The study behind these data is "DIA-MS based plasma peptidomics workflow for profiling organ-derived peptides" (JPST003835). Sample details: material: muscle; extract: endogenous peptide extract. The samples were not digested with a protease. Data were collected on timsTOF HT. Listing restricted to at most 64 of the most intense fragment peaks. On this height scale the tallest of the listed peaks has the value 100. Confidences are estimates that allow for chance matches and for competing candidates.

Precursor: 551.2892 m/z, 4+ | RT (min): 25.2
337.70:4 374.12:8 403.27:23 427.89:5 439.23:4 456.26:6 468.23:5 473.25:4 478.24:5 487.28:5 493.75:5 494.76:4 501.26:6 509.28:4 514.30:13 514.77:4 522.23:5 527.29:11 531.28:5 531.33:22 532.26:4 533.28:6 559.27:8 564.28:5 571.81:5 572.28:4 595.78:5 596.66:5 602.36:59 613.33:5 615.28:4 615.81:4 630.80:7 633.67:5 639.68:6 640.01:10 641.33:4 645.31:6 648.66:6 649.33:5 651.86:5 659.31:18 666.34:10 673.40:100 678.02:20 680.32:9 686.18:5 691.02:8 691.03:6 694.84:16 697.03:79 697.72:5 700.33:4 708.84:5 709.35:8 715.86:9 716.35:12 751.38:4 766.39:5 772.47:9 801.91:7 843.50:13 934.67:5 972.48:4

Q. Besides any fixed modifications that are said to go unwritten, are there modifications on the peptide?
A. Nope.

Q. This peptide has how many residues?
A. 21 amino acid residues.

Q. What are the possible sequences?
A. LGDEETVRKAMEAVAAQGKAK
ID confidence: fairly confident, 90%

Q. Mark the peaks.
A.
403.27: y4
531.33: y5
602.36: y6
673.40: y7
772.47: y8
843.50: y9
651.86: y13++
596.66: y17+++
639.68: y18+++
678.02: y19+++
697.03: y20+++
514.77: b9++
615.81: b11++
680.32: b12++
715.86: b13++
514.30: y5-NH3
374.12: internal DEE
487.28: internal RKAM
640.01: y18+++ isotope
716.35: b13++ isotope

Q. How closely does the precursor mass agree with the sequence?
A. The deviation from the calculated m/z of 551.2941 is -8.9 ppm.

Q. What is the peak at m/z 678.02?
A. The ion y19+++ gives the peak at m/z 678.02; it corresponds to the last 19 residues (DEETVRKAMEAVAAQGKAK), charge 3+.

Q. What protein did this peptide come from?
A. Phosphoglycerate mutase 2 (Pgam2, O70250), residues 233 to 253.